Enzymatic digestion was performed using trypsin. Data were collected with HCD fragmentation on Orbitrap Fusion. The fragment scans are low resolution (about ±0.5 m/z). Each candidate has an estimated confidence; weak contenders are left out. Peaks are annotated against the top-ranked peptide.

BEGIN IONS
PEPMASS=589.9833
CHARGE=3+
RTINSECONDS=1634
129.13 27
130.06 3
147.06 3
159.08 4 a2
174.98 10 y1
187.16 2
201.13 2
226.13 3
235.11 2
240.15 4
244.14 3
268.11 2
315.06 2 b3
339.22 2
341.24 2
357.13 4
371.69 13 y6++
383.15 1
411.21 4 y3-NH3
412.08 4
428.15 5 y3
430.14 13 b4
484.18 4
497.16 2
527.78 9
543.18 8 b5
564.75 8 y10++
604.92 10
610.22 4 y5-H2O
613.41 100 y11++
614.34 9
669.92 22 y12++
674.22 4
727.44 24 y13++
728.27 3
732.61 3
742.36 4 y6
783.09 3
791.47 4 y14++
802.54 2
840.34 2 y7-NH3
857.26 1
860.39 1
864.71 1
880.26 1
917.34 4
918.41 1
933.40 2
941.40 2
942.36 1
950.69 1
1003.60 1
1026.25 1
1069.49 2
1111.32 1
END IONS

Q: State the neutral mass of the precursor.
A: 1766.928 Da; that is (m/z − 1.00728) times 3.

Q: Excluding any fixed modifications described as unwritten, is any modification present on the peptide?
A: No modification to report.

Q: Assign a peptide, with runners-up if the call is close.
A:
1) GEKDIPGLTDNTVPRR | 99%